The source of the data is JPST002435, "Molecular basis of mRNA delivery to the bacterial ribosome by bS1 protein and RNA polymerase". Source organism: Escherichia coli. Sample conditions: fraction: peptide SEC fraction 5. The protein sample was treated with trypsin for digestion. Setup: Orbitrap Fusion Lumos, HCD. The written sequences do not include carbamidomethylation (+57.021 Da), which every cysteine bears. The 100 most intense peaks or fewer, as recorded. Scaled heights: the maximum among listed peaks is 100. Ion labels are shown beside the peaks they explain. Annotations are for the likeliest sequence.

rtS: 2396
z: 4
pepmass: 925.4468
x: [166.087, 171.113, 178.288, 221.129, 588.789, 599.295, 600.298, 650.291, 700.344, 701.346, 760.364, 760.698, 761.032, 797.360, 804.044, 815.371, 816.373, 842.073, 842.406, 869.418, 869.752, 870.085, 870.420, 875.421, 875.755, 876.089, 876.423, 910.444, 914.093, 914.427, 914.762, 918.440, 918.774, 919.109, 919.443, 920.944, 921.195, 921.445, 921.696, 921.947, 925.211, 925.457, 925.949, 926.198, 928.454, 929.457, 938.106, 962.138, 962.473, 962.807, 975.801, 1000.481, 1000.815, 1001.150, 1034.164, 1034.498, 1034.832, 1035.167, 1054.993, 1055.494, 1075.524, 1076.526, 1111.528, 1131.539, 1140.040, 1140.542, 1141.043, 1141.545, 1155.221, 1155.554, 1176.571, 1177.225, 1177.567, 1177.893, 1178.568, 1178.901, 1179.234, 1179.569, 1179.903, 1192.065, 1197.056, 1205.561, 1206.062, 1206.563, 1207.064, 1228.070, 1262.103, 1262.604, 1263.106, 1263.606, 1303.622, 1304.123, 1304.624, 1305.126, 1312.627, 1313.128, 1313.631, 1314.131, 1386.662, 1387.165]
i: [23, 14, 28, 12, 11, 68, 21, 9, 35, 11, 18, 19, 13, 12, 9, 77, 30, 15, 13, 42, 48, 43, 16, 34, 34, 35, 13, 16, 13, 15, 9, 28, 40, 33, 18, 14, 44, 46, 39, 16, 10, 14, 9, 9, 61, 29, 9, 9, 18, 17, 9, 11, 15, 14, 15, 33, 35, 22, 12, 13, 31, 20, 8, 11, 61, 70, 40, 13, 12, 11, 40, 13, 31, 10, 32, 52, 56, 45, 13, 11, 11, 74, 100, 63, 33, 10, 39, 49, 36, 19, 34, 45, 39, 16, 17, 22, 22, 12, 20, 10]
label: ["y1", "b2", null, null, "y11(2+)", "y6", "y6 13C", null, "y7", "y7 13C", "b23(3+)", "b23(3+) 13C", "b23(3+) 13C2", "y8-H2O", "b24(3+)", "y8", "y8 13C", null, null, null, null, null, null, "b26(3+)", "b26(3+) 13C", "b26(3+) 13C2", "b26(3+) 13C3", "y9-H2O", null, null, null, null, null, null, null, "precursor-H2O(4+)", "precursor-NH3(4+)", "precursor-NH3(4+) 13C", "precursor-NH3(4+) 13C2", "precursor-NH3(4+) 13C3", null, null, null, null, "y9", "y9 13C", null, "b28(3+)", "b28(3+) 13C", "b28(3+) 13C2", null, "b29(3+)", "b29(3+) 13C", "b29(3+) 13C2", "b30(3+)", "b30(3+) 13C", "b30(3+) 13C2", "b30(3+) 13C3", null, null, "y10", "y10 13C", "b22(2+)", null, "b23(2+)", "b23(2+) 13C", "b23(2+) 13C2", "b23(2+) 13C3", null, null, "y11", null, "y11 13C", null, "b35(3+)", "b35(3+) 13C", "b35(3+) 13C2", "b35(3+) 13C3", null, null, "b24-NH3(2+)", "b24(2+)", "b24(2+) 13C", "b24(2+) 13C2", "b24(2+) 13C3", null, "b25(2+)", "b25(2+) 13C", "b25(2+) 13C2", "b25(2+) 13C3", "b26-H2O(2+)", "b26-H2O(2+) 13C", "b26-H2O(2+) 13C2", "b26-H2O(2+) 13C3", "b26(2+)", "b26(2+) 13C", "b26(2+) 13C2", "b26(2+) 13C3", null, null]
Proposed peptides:
  VASGEAGGITQHIGAYHVETENGMITFLDTPGHAAF: 0.90
Modifications: none | Chemical formula: C163H244N44O53S | Calculated mass: 3697.7471 Da | Mass error: +3.0 ppm | Explained intensity: 78% | Cleavages seen: 11 of 35 | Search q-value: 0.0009 | Source protein: Translation initiation factor IF-2 (infB, P0A706) | Species: Escherichia coli | Measured neutral mass: 3697.758 Da | Specificity: one end was not made by the enzyme